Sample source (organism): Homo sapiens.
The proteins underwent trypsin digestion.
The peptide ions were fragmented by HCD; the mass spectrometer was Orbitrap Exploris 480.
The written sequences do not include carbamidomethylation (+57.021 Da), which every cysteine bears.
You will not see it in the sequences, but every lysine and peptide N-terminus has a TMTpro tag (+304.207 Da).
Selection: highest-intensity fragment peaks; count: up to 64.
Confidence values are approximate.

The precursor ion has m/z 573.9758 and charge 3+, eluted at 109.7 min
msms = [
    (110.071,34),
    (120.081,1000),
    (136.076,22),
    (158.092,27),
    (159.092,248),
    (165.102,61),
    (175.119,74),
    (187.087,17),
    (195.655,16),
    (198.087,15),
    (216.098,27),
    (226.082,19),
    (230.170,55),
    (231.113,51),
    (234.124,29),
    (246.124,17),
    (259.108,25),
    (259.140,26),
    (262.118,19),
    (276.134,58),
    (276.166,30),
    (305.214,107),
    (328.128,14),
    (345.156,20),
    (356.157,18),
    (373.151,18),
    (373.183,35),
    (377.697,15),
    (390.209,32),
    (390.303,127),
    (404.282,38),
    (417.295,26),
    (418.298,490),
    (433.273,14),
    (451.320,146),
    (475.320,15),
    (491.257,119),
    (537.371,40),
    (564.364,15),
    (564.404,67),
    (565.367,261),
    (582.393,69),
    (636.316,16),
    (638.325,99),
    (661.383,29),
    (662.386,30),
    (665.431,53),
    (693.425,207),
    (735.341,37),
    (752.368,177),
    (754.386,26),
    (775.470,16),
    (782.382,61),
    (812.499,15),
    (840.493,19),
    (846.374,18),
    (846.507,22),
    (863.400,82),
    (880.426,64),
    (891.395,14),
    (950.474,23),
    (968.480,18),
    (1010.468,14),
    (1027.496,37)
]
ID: IFQFQNFTNTR
Match probability: 99%
Modified residues: only the fixed ones | Mass error: -0.5 ppm | Matched intensity: 72% | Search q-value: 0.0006 | Species: Homo sapiens | Residues the ladder does not order: none
Explained peaks: y1+ at 175.119, y2+ at 276.166, y3+ at 390.209, y4+ at 491.257, y5+ at 638.325, y6+ at 752.368, y7+ at 880.426, y8+ at 1027.496, b1+ at 418.298, b2+ at 565.367, b3+ at 693.425, b4+ at 840.493, y1-NH3+ at 158.092, y2-NH3+ at 259.140, y3-NH3+ at 373.183, y6-NH3+ at 735.341, y7-NH3+ at 863.400, y8-NH3+ at 1010.468, a1+ at 390.303, a2+ at 537.371, a3+ at 665.431, a4+ at 812.499, internal-TN-H2O at 198.087, internal-TN at 216.098, internal-NF-CO at 234.124, internal-NF at 262.118, internal-FQ at 276.134, imm(F) at 120.081, cleaved tag at 305.214